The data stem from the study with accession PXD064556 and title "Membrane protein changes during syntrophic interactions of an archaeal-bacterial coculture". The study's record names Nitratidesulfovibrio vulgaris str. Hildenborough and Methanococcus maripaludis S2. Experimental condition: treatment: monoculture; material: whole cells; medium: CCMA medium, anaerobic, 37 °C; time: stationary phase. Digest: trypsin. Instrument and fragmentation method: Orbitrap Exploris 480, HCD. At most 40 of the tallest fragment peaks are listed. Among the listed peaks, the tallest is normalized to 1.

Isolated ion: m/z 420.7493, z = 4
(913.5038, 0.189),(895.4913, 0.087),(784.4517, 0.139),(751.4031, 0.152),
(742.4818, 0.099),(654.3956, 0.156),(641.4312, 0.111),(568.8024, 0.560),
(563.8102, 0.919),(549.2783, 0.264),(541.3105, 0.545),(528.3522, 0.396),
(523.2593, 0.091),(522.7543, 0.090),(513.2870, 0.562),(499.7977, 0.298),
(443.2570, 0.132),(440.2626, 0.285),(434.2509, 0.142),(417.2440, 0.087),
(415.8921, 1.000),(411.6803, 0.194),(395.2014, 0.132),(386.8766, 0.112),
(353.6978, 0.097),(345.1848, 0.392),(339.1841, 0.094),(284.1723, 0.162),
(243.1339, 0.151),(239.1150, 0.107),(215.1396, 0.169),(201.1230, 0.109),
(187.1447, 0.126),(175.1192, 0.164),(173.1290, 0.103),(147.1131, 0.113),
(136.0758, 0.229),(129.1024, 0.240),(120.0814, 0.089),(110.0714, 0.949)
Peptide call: IEEKKDGLIITGVHK [0.99]
Modifications: none
Elemental formula: C75H130N20O23
Calculated monoisotopic mass: 1678.9618 Da
Share of listed intensity explained: 32%
Bonds covered: 7 of 14
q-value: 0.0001
Protein match: 3-phosphoshikimate 1-carboxyvinyltransferase (aroA, Q6LXY8)
Measured neutral mass: 1678.968 Da
Order not shown by the fragments: I1-E2, E3-L8, G12-V13
Ions assigned: 110.0714 is imm. H | 541.3105 is y5 | 440.2626 is y4 | 129.1024 is y1-H2O | 913.5038 is b8 | 215.1396 is a2 | 284.1723 is y2 | 654.3956 is y6 | 243.1339 is b2 | 395.2014 is int TGVH | 147.1131 is y1 | 895.4913 is b8-H2O